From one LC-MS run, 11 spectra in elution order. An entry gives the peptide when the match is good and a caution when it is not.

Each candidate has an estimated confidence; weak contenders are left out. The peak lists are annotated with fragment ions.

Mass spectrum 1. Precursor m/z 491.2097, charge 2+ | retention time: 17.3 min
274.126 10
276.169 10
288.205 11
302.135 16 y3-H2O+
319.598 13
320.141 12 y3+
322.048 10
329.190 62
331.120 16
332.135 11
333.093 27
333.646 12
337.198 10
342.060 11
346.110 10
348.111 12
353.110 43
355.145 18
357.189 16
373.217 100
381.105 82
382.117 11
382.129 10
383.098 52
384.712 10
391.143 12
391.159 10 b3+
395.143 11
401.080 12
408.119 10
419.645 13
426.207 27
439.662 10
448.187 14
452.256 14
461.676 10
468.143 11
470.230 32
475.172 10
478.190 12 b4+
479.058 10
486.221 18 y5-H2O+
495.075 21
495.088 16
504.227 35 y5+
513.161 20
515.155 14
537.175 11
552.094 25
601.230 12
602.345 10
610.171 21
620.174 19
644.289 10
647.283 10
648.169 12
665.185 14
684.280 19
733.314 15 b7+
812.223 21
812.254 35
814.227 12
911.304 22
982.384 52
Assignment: FDQSPSATE
Chance of being right: 55%

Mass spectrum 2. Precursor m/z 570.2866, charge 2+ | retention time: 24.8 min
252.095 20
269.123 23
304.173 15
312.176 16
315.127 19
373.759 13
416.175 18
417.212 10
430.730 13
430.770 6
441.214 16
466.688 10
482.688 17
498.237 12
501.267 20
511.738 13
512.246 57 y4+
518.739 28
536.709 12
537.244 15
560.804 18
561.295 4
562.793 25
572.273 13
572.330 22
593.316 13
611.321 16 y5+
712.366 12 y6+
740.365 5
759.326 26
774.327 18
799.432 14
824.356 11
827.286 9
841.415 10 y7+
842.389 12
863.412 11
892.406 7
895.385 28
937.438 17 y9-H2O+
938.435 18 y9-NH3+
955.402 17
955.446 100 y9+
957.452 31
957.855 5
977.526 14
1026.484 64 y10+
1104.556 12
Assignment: LAGGETVQDHL
Chance of being right: 99%
Organism: Caulobacter vibrioides
Order not shown by the fragments: Q8-L11

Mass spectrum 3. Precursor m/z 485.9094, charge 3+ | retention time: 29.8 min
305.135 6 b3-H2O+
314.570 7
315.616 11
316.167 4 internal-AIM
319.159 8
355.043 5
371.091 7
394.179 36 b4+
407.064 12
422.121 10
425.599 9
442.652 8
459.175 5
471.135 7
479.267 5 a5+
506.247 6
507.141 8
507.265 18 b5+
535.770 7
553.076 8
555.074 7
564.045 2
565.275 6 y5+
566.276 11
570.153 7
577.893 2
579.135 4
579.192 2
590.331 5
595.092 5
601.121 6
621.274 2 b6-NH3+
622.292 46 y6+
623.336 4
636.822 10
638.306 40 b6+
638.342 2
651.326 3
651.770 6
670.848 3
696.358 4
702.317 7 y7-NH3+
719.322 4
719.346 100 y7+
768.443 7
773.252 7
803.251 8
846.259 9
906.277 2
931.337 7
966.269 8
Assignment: NAHAIMVPGGFGER
Chance of being right: 90%
Organism: Caulobacter vibrioides
Order not shown by the fragments: N1-A4, G10-R14

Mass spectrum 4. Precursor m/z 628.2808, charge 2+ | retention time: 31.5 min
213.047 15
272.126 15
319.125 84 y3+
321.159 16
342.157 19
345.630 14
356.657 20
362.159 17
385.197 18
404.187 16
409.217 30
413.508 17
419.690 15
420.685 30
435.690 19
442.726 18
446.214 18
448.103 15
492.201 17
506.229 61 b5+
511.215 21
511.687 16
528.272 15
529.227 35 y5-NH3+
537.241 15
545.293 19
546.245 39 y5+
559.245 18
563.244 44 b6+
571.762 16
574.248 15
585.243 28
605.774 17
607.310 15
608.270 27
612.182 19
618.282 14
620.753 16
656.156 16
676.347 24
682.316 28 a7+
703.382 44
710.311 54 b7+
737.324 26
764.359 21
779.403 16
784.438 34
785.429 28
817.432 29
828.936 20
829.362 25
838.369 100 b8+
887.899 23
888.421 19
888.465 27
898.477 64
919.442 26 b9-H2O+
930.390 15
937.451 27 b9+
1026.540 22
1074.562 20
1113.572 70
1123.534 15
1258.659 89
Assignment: FATDAGFQVAND
Chance of being right: 60%

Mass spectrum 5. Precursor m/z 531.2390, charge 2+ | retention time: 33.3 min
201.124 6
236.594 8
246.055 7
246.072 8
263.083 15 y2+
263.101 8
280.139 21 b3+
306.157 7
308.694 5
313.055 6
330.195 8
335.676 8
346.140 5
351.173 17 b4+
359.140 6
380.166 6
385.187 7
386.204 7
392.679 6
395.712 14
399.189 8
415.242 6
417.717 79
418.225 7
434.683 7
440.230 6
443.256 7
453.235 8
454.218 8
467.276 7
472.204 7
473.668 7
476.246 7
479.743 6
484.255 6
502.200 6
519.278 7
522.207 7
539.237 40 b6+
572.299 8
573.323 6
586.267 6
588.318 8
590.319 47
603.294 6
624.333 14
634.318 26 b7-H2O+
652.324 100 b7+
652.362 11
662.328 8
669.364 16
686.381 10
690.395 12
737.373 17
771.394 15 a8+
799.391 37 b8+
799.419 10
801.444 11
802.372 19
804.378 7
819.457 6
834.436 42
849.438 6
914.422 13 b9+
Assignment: AAHAMGLFDE
Chance of being right: 99%
Organism: Caulobacter vibrioides
Order not shown by the fragments: A1-H3, M5-G6

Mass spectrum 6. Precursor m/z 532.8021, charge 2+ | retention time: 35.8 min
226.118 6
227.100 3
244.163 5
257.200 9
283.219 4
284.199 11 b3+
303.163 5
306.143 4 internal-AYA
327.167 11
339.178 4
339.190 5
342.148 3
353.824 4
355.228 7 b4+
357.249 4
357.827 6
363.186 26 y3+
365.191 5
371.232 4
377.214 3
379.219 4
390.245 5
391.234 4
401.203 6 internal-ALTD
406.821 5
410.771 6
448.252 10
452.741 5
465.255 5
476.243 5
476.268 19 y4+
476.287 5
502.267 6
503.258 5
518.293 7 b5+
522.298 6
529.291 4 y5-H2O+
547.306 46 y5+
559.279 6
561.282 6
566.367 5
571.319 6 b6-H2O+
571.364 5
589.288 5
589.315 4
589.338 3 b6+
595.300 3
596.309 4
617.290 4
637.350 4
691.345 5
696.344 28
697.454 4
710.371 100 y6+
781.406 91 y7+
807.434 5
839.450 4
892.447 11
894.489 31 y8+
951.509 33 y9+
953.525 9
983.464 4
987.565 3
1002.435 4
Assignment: LGLAYALTDK
Chance of being right: 99%
Organism: Caulobacter vibrioides
Order not shown by the fragments: T8-K10

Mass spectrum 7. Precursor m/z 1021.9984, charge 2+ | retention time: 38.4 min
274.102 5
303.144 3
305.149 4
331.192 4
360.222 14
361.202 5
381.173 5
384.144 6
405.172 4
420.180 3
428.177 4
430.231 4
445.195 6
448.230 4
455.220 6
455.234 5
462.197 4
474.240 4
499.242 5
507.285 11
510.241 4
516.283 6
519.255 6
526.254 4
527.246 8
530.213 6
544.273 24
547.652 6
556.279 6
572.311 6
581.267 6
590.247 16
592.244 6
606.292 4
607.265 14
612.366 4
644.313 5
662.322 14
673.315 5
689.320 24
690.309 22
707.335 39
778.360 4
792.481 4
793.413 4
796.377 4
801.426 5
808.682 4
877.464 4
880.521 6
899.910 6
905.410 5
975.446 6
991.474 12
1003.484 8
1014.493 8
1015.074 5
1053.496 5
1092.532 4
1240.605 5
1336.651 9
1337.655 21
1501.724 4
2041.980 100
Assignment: no peptide assigned

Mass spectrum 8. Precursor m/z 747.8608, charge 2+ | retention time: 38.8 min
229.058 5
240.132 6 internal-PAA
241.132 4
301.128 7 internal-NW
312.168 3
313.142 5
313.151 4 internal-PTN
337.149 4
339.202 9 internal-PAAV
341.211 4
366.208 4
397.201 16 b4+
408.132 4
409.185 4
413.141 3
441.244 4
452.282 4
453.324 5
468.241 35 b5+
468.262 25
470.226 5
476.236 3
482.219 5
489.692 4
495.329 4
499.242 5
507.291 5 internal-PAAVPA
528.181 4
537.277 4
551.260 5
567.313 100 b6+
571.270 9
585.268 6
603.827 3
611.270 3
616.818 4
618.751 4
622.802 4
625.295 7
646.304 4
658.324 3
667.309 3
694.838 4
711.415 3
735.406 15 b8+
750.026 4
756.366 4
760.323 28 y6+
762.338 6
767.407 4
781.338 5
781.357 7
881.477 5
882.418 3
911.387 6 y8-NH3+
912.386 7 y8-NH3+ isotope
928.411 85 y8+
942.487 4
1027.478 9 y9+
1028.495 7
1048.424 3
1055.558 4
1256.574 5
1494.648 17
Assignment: LDPAAVPAPTNWNE
Chance of being right: 75%

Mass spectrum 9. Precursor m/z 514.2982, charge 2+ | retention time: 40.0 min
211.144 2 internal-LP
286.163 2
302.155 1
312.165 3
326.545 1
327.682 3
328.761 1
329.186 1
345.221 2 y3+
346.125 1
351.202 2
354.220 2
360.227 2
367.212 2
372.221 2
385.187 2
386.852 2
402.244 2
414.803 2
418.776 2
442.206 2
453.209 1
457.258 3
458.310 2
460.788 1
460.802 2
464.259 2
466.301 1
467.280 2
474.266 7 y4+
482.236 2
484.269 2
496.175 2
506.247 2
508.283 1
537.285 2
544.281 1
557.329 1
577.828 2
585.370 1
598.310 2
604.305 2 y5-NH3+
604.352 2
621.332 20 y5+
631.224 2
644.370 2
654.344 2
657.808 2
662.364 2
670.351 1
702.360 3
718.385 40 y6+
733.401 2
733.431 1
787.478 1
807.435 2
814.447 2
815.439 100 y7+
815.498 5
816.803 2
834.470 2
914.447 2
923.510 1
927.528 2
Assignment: VLPPFEIGR
Chance of being right: 99%
Organism: Caulobacter vibrioides
Order not shown by the fragments: V1-L2, I7-R9

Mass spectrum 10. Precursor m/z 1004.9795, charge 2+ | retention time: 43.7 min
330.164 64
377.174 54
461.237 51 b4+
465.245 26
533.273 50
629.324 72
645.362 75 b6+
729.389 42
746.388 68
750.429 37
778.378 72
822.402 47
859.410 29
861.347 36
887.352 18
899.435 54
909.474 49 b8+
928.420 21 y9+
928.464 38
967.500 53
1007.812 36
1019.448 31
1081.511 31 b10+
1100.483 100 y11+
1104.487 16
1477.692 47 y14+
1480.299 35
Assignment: DVFVALTYGDPNAADPTKD
Chance of being right: 80%

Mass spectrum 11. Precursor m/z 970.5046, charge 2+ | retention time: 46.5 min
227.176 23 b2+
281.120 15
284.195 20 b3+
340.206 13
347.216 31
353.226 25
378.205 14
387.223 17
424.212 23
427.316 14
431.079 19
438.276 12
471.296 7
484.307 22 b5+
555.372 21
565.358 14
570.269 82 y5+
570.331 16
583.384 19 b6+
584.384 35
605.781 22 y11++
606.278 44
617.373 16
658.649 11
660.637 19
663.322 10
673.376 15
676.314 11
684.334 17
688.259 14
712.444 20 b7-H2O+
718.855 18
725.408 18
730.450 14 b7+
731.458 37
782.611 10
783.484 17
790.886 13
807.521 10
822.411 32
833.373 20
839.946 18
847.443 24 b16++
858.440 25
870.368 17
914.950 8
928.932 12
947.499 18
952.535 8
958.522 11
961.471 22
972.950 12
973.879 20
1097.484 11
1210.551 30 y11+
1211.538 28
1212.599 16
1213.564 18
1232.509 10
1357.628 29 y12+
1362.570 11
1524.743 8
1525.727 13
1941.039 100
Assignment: ILGVTVFPNADDKPPEVE
Chance of being right: 85%
Organism: Caulobacter vibrioides
Order not shown by the fragments: V4-T5, P8-K13, P14-E16, V17-E18

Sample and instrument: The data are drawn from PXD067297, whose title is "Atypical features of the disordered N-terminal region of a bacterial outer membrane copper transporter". The sample analysed here came from Caulobacter vibrioides NA1000. Caulobacter vibrioides strains with mutated or truncated PcoB (outer membrane copper transporter) and PcoA were compared by proteomics of periplasmic/outer membrane fractions. The study asks how the PcoB N-terminal domain affects PcoA and PcoB abundance and stability. Conditions of this sample: strain: NA1000; medium: PYE. Enzyme used for proteolysis: trypsin. Which instrument? timsTOF Pro.